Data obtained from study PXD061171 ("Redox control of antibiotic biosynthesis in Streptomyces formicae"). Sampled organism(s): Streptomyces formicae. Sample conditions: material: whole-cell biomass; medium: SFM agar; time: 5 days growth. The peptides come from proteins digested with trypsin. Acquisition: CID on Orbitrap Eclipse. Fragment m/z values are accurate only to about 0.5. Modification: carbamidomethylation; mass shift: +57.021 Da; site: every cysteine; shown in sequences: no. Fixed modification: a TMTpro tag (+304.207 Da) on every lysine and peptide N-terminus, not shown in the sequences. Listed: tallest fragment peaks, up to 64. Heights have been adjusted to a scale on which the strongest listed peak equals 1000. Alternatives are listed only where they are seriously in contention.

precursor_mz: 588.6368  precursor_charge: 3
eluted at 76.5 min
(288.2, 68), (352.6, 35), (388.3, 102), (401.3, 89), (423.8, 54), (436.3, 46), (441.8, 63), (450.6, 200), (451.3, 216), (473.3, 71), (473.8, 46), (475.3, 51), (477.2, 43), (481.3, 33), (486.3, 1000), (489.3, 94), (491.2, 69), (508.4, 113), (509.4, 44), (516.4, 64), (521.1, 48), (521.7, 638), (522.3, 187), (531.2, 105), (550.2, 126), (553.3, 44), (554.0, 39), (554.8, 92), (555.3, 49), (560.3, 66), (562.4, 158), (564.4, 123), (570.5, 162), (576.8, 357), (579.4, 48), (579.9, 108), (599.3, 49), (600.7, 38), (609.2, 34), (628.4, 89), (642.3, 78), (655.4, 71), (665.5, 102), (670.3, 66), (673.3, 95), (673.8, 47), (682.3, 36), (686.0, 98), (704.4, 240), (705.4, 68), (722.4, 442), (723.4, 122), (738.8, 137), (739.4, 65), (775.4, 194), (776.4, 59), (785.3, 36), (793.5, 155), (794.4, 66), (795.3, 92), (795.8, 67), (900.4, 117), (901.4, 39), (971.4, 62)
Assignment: MYADDAAGTYLLR 99%
Formula: C72[13C]7H123N17[15N]2O24S; Share of listed intensity explained: 57%; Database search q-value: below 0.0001; Order not fixed by the main ion series: none
Fragment annotation:
mz,ion
288.2,y2
388.3,y7-H2O^2+
401.3,y3
436.3,b1
486.3,b6^2+
521.7,b7^2+
550.2,b8^2+
564.4,y4
599.3,b2
642.3,a3
665.5,y5
670.3,b3
673.3,b10-H2O^2+
704.4,y6-H2O
705.4,y6-H2O isotope
722.4,y6
723.4,y6 isotope
738.8,b11^2+
775.4,y7-H2O
776.4,y7-H2O isotope
793.5,y7
794.4,y7 isotope
795.3,b12^2+
900.4,b5
901.4,b5 isotope
971.4,b6